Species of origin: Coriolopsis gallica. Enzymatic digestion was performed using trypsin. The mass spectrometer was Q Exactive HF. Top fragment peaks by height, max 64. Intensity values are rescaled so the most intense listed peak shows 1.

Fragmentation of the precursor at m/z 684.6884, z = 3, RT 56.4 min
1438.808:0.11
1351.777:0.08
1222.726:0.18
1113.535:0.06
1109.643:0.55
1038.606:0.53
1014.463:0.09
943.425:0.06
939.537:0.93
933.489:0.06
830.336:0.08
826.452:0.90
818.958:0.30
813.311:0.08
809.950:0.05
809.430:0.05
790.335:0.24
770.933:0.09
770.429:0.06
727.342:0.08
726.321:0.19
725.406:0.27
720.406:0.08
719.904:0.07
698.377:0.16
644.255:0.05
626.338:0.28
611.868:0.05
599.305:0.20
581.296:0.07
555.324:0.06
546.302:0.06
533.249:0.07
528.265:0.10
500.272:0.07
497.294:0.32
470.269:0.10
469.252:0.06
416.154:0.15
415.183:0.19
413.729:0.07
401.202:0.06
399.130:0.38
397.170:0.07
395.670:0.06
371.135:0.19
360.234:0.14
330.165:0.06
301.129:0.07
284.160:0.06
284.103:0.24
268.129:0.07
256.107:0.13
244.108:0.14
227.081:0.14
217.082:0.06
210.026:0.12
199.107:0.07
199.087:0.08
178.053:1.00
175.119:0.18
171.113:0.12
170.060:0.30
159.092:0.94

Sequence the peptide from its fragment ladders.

The precursor at m/z 684.6884, charge 3+, has a neutral mass of 2051.043 Da.

y-ion series, C-terminus onward, starting at 19.018 (water plus a proton):
y1 175.119: +156.101 = R
y3 360.234: +185.115 = perhaps G + K (order unknown)
y4 497.294: +137.060 = H
y5 626.338: +129.044 = E
y6 725.406: +99.068 = V
y7 826.452: +101.046 = T
y8 939.537: +113.085 = L/I
y9 1038.606: +99.069 = V
y10 1109.643: +71.037 = A
y11 1222.726: +113.083 = L/I
y12 1351.777: +129.051 = E
y13 1438.808: +87.031 = S
What remains between the final y ion and the whole peptide (MH+)? 613.24 = unidentified residues

b ladder, starting at 1.007 for a proton, read from the N-terminus:
b2 244.108: +243.101 = perhaps D + Q, or E + N, or G + W (order unknown)
b3 301.129: +57.021 = G
b4 416.154: +115.025 = D
b? 830.336: +414.182 = unidentified residues
b? 943.425: +113.089 = L/I
b? 1014.463: +71.038 = A

Across the two ladders, b 416.154 to the complement of y 1438.808: 198.10 = perhaps P + T (order unknown)

These steps get as far as [243.101]GD[198.10]SELAVLTVEH[185.115]R, leaving the gaps open. Leu and Ile weigh the same, so both are written L.

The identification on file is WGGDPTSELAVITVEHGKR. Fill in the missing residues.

243.101: WG, 243.101 by calculation
198.10: PT, 198.100 by calculation
185.115: GK, 185.116 by calculation
Its calculated mass is 2051.044 Da, and the precursor gives 2051.043.

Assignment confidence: 99%
Identified fragments: 159.092 immonium W; 171.113 internal AV; 175.119 y1; 199.107 internal PT; 217.082 internal SE; 244.108 b2; 301.129 b3; 330.165 internal SEL; 360.234 y3; 401.202 internal SELA; 413.729 y7++; 415.183 internal PTSE; 416.154 b4; 470.269 y8++; 497.294 y4; 528.265 internal PTSEL; 555.324 y10++; 599.305 internal PTSELA; 611.868 y11++; 626.338 y5; 719.904 y13++; 720.406 y13++ isotope; 725.406 y6; 770.429 y14++; 770.933 y14++ isotope; 809.430 y7-NH3; 809.950 y15-H2O++; 818.958 y15++; 826.452 y7; 830.336 b8; 933.489 y18++; 939.537 y8; 943.425 b9; 1014.463 b10; 1038.606 y9; 1109.643 y10; 1222.726 y11; 1351.777 y12; 1438.808 y13